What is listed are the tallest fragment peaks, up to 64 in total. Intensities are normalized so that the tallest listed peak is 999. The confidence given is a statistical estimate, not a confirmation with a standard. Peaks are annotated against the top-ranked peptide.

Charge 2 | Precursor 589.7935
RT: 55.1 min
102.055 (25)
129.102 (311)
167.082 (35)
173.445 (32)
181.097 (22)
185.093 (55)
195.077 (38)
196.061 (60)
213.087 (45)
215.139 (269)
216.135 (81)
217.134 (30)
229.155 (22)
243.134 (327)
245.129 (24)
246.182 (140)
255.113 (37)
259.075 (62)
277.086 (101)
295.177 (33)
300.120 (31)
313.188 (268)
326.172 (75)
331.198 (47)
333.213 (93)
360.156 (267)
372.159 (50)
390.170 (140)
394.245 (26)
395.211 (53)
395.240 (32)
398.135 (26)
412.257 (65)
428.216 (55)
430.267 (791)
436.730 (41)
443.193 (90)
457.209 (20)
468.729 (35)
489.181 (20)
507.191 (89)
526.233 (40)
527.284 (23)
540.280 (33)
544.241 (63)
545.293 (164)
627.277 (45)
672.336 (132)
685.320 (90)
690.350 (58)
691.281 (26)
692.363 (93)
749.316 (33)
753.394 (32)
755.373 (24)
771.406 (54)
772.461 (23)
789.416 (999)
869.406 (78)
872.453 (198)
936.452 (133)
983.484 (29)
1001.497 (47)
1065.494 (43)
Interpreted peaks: 246.182 is y2, 333.213 is y3, 430.267 is y4, 545.293 is y5, 692.363 is y6, 789.416 is y7, 395.211 is y7++, 936.452 is y8, 468.729 is y8++, 1065.494 is y9, 243.134 is b2, 390.170 is b3, 749.316 is b6, 229.155 is y2-NH3, 412.257 is y4-H2O, 527.284 is y5-H2O, 771.406 is y7-H2O, 872.453 is y8-CH4SO, 436.730 is y8-CH4SO++, 1001.497 is y9-CH4SO, 326.172 is b3-CH4SO, 372.159 is b3-H2O, 685.320 is b6-CH4SO, 869.406 is b8-CH4SO, 215.139 is a2, 167.082 is int PS-H2O, 185.093 is int PS, 213.087 is int DP, 216.135 is int SK, 217.134 is int PF-CO, 245.129 is int PF, 259.075 is int EM[Oxidation]-H2O, 277.086 is int EM[Oxidation], 295.177 is int PSK-H2O, 300.120 is int DPS, 313.188 is int PSK, 360.156 is int PFD, 428.216 is int DPSK, 457.209 is int PFDP, 507.191 is int M[Oxidation]PFD, 544.241 is int PFDPS, 672.336 is int PFDPSK, 102.055 is imm. E
Possible peptides:
- IEM[Oxidation]PFDPSKV | 0.99
Mods: oxidation on M3; Calculated monoisotopic mass: 1177.5689 Da; Error: +3.0 ppm; Share of listed intensity explained: 84%; Bonds covered: 8 of 9; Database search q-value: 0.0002; Source protein: Filamin-B (FLNB, O75369); Residues: 1127-1136; Taxon: Homo sapiens; Residues whose order the peaks leave open: K9-V10

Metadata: Sample origin: Homo sapiens. Enzyme field: none; sample not digested. Spectra from Orbitrap Fusion.